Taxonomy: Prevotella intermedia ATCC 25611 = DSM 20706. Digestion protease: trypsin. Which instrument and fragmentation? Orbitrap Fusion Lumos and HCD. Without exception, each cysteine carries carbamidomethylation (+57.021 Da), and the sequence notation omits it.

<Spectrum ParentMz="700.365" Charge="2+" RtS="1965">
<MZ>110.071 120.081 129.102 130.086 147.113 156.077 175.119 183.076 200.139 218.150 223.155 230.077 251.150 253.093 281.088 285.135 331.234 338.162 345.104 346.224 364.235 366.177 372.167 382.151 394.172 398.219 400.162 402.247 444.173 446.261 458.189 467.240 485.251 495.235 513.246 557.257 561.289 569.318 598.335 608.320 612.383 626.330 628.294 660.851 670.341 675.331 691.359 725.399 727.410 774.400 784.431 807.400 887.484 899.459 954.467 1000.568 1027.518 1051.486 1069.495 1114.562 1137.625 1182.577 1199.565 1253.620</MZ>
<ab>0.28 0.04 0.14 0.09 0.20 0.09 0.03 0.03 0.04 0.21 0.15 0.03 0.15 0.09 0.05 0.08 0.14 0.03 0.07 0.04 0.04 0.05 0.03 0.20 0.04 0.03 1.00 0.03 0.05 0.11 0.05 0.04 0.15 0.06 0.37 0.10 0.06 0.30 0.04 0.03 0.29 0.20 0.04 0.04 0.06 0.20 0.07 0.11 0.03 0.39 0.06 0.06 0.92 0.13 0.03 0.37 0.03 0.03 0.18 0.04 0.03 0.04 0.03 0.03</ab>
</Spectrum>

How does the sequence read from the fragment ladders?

Precursor (2+) at m/z 700.365: neutral mass 1398.715 Da.

y ions in order from the C-terminus, measured from water plus a proton (19.018):
y1 147.113: +128.095 = K
y2 218.150: +71.037 = A
y3 331.234: +113.084 = L/I
y4 446.261: +115.027 = D
y5 561.289: +115.028 = D
y6 675.331: +114.042 = N
y7 774.400: +99.069 = V
y8 887.484: +113.084 = L/I
y9 1000.568: +113.084 = L/I
y10 1137.625: +137.057 = H
From the last y ion up to MH+: 262.10 = perhaps D + F, or M + M (order unknown)

Take a proton (1.007) as the start and read the b series from the N-terminus:
b? 400.162: +399.155 = unidentified residues
b? 513.246: +113.084 = L/I
b? 626.330: +113.084 = L/I
b? 725.399: +99.069 = V
b? 954.467: +229.068 = perhaps D + N (order unknown)
b? 1069.495: +115.028 = D
b? 1182.577: +113.082 = L/I
b? 1253.620: +71.043 = A
Spacing between the final b ion and MH+ minus water: 128.09 = K

Combined: <262.10>HLLVNDDLAK. These steps give only the mass of each gap. Leu and Ile weigh the same, so both are written L.

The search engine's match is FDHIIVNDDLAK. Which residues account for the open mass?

FD weighs 262.095, for the gap of 262.10.
The peptide's calculated mass is 1398.714 Da.

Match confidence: firm
Fragment assignments:
mz,ion
147.11,y1
218.15,y2
331.23,y3
446.26,y4
561.29,y5
675.33,y6
774.40,y7
887.48,y8
1000.57,y9
1137.63,y10
569.32,y10++
400.16,b3
513.25,b4
626.33,b5
725.40,b6
954.47,b8
1069.50,b9
1182.58,b10
1253.62,b11
129.10,y1-H2O
130.09,y1-NH3
200.14,y2-H2O
382.15,b3-H2O
495.24,b4-H2O
608.32,b5-H2O
1051.49,b9-H2O
372.17,a3
485.25,a4
598.34,a5
691.36,prec-H2O++
223.16,internal HI-CO
230.08,internal ND
251.15,internal HI
253.09,internal DH
345.10,internal NDD
364.24,internal HII
366.18,internal DHI
444.17,internal VNDD
458.19,internal NDDL
110.07,imm(H)
120.08,imm(F)